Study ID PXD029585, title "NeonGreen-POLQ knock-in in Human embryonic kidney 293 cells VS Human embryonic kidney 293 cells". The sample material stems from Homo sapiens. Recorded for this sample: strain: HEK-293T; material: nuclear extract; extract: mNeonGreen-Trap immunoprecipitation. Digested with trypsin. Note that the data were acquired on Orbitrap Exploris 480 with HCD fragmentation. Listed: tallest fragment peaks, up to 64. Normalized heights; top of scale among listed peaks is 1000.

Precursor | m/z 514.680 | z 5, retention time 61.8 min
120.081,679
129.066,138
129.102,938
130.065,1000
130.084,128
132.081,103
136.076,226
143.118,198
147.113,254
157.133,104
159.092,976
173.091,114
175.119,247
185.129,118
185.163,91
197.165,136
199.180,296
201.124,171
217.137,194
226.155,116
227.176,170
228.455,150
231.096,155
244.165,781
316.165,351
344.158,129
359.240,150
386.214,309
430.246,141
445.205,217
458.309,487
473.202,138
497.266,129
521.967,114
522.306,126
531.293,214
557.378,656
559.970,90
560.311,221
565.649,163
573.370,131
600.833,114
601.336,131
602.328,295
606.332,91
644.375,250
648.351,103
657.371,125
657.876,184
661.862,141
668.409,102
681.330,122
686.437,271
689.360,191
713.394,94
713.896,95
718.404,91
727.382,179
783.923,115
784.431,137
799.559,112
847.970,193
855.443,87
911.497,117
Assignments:
147.113 → y(1)
244.165 → y(2)
430.246 → y(3)
531.293 → y(4)
602.328 → y(5)
689.360 → y(6)
521.967 → b(13)(3+)
847.970 → b(14)(2+)
565.649 → b(14)(3+)
129.102 → y(1)-H2O
130.084 → y(1)-NH3
226.155 → y(2)-H2O
386.214 → int(RQT)
159.092 → imm(W)
522.306 → b(13)(3+)+i
Candidates:
- KIVDQIRPDRQTLMWSATWPK (prob. 90%)
Modifications: none; Formula: C116H185N33O31S; Share of listed intensity explained: 34%; Bond coverage: 8 of 20; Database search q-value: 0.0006; Precursor neutral mass: 2568.364 Da